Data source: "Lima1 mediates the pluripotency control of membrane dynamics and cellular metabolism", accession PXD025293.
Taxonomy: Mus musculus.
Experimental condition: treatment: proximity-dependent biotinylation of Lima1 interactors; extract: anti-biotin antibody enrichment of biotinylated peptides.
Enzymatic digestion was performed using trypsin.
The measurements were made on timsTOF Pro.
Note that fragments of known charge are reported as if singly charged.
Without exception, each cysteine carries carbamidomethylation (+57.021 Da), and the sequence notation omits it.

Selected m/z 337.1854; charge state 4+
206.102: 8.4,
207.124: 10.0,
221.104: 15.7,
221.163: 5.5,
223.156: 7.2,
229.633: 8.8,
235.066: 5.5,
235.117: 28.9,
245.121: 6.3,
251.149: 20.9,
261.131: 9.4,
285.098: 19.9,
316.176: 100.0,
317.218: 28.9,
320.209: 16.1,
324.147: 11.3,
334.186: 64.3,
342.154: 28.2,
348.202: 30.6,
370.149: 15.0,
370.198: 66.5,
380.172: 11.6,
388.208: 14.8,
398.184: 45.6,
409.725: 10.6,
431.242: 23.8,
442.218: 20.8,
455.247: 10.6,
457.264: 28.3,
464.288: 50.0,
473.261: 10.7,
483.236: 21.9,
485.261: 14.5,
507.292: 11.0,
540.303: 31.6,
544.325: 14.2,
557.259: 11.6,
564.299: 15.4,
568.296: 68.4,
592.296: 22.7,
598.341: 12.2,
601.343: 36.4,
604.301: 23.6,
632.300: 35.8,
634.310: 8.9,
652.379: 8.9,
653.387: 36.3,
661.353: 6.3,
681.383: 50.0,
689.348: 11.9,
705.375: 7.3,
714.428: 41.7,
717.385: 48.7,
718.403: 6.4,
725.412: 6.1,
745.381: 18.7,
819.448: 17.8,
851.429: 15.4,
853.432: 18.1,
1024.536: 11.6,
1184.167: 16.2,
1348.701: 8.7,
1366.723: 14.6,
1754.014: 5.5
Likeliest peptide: HM[Oxidation]LPHLHFGLK (prob. 98%)
Calculated monoisotopic mass: 1344.7125 Da
Precursor error: -0.0 ppm
Cleavages seen: 6 of 10
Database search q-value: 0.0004
From protein: Lysine--tRNA ligase (Kars1, Q99MN1)
Position in protein: 209-219
Protein's organism: Mus musculus
Precursor neutral mass: 1344.712 Da
Residues whose order the peaks leave open: H1-M2, P4-H5, G9-K11
Peak identities:
317.218,y3
464.288,y4
601.343,y5
714.428,y6
285.098,b2
398.184,b3
632.300,b5
745.381,b6
221.104,b2-CH4SO
334.186,b3-CH4SO
380.172,b3-H2O
431.242,b4-CH4SO
568.296,b5-CH4SO
681.383,b6-CH4SO
604.301,a5
717.385,a6
342.154,internal HFG
348.202,internal LPH
388.208,internal HLH
485.261,internal PHLH
689.348,internal PHLHFG